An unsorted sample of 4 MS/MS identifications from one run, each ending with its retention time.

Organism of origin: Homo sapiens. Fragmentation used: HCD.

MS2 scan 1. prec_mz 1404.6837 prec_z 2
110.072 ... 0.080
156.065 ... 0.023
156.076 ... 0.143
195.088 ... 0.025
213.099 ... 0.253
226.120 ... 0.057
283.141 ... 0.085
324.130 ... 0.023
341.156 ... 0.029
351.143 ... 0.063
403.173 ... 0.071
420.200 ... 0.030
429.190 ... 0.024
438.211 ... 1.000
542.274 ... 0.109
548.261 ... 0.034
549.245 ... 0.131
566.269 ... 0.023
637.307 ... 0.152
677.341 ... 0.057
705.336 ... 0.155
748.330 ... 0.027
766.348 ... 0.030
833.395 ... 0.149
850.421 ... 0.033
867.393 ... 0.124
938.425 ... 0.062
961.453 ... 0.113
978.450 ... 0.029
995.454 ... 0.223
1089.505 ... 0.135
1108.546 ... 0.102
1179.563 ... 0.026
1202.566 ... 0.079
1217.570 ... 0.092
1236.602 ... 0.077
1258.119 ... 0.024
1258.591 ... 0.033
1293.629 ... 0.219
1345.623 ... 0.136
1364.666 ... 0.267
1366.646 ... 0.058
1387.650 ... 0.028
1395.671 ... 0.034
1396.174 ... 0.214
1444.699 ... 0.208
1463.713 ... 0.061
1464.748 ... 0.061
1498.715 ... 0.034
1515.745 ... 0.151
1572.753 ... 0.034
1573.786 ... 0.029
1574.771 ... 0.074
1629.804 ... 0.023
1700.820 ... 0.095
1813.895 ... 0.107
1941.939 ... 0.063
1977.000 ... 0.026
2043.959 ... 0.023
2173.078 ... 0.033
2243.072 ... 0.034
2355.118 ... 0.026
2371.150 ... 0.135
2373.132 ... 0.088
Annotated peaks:
438.211: y4
1364.666: y15
213.099: y2
995.454: y10
1293.629: y14
1396.174: prec-NH3 2+
1444.699: b11
705.336: b5
637.307: y6
1515.745: b12
833.395: b6
156.076: y1
1345.623: b10
2371.150: b22
1089.505: b8
549.245: y5-NH3
867.393: y8
961.453: b7
542.274: b4
1813.895: b16
1108.546: y11
1700.820: b15
1217.570: b9
283.141: int. PQG
110.072: imm H
1202.566: y23 2+
1236.602: y13
1574.771: y17-NH3
1941.939: b18
938.425: y9
1463.713: y16
677.341: a5
226.120: int. QP
1572.753: b13
1395.671: prec-H2O 2+
2243.072: b21
1498.715: b12-NH3
420.200: y4-H2O
766.348: y7
341.156: y3
1573.786: y17-H2O
748.330: y7-H2O
1179.563: y12
195.088: y2-H2O
429.190: int. YQH
324.130: y3-NH3
1629.804: b14
566.269: y5
Best hit: LYQHYQQQQQVAGGALGATEAQPQGH 99%
Recorded at 31.6 min

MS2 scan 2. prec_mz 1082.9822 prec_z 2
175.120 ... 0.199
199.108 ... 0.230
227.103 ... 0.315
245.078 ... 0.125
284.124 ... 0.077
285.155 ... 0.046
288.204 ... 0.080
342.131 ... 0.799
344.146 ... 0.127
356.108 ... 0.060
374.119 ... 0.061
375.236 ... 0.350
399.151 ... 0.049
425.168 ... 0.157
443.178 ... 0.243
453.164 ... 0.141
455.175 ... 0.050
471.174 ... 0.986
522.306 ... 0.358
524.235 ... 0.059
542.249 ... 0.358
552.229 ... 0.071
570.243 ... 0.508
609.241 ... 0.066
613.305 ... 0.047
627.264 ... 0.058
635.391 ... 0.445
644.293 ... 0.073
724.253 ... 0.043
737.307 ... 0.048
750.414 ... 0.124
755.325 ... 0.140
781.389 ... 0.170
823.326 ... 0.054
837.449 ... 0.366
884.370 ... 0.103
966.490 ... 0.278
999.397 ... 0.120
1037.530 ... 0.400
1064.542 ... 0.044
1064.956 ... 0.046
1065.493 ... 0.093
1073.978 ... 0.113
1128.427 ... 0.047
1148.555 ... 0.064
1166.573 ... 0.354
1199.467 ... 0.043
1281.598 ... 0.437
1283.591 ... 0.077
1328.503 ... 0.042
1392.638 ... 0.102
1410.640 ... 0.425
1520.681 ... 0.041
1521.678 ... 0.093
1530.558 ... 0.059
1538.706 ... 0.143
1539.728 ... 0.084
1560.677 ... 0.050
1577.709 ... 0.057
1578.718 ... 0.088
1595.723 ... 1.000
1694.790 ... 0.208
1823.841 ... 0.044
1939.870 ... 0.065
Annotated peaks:
1595.723: y14
471.174: b4
342.131: b3
570.243: b5
635.391: y5
1281.598: y11
1410.640: y12
1037.530: y9
837.449: y7
542.249: a5
522.306: y4
1166.573: y10
375.236: y3
227.103: b2
966.490: y8
443.178: a4
199.108: a2
1694.790: y15
175.120: y1
1538.706: y13
453.164: b4-H2O
755.325: b7
344.146: int. DEV
245.078: int. ED
750.414: y6
999.397: b9
1073.978: prec-H2O 2+
884.370: b8
1392.638: y12-H2O
1521.678: y13-NH3
1578.718: y14-H2O 13C
288.204: y2
552.229: b5-H2O
1148.555: y10-H2O
374.119: int. EDE
356.108: int. EDE-H2O
627.264: b6
1577.709: y14-H2O
737.307: b7-H2O
1128.427: b10
285.155: int. VGQ
1823.841: y16
1199.467: b11
1520.681: y13-H2O
Best hit: PEDEVGQEDEAESDIFSIR 99%
Recorded at 47.3 min

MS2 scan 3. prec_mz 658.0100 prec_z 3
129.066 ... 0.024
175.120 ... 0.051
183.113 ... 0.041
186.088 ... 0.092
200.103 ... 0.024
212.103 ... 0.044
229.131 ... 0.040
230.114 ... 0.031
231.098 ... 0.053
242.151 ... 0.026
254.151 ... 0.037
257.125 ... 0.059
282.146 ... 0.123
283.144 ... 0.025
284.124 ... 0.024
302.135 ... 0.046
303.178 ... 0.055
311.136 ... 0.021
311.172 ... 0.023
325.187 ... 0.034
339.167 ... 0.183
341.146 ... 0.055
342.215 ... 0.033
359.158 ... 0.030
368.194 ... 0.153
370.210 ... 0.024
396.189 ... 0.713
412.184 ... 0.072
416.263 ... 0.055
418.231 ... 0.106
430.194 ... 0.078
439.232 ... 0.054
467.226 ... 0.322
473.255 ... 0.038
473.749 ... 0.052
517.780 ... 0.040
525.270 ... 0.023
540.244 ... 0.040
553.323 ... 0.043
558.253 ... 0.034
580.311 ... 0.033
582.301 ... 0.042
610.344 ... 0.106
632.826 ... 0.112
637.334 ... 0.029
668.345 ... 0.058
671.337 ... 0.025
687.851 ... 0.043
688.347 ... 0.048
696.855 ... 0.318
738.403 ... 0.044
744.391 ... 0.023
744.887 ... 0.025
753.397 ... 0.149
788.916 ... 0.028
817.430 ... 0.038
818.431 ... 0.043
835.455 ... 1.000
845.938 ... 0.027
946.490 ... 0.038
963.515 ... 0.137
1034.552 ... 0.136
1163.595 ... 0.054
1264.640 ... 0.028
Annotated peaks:
835.455: y7
396.189: b5
467.226: b6
696.855: y13 2+
339.167: b4
368.194: a5
753.397: y14 2+
963.515: y8
1034.552: y9
282.146: b3
632.826: y11 2+
418.231: y7 2+
610.344: y5
186.088: int. QG
430.194: int. TEAQ
257.125: int. AGGA
668.345: y12 2+
416.263: y3
303.178: y2
439.232: a6
1163.595: y10
231.098: int. TE
473.749: y8-NH3 2+
175.120: y1
688.347: y13-NH3 2+
302.135: int. ATE
212.103: int. GAT-H2O
738.403: y6
553.323: y4
687.851: y13-H2O 2+
818.431: y7-NH3
582.301: y10 2+
183.113: a2
517.780: y9 2+
817.430: y16 2+
946.490: y8-NH3
254.151: a3
580.311: b7
230.114: int. GAT
359.158: int. GATE
637.334: b8
1264.640: y11
788.916: y15 2+
845.938: y17 2+
242.151: int. LQ
744.887: y14-NH3 2+
200.103: int. AQ
129.066: int. AG
284.124: int. ATE-H2O
311.172: a4
744.391: y14-H2O 2+
Best hit: (pyro)-QVAGGALGATEAQPQGHLQR 99%
Recorded at 33.7 min

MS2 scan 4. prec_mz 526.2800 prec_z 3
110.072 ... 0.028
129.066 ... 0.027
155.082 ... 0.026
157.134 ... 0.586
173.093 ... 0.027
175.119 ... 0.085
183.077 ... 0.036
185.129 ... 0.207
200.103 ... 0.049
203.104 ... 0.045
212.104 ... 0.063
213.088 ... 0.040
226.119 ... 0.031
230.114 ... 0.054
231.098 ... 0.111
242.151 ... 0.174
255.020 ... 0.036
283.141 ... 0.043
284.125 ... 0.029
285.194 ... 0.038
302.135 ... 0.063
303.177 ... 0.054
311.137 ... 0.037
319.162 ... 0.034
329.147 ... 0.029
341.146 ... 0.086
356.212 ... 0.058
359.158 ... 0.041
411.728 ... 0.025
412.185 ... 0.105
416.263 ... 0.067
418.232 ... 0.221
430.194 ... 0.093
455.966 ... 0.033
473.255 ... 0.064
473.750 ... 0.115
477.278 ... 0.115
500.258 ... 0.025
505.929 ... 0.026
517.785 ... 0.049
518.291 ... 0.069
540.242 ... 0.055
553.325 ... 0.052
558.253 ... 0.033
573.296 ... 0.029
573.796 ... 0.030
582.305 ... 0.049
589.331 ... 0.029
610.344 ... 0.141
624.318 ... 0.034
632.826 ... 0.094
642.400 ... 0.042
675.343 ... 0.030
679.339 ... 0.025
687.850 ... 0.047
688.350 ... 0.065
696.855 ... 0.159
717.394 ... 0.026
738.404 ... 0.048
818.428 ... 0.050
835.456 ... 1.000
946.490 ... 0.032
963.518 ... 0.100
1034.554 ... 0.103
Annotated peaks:
835.456: y7
157.134: a2
418.232: y7 2+
185.129: b2
242.151: b3
696.855: y13 2+
610.344: y5
473.750: y8-NH3 2+
231.098: int. TE
1034.554: y9
963.518: y8
632.826: y11 2+
430.194: int. TEAQ
175.119: y1
416.263: y3
688.350: y13-H2O 2+ 13C
212.104: int. GAT-H2O
302.135: int. ATE
303.177: y2
230.114: int. GAT
553.325: y4
818.428: y7-NH3
582.305: y10 2+
517.785: y9 2+
200.103: int. AQ
738.404: y6
687.850: y13-H2O 2+
203.104: int. TE-CO
283.141: int. PQG
359.158: int. GATE
213.088: int. TE-H2O
311.137: int. EAQ-H2O
624.318: y11-NH3 2+
946.490: y8-NH3
226.119: int. QP
573.796: y10-H2O 2+ 13C
284.125: int. ATE-H2O
329.147: int. EAQ
573.296: y10-H2O 2+
110.072: imm H
173.093: int. AT
129.066: int. GA
155.082: int. AT-H2O
Best hit: ALGATEAQPQGHLQR 99%
Recorded at 24.1 min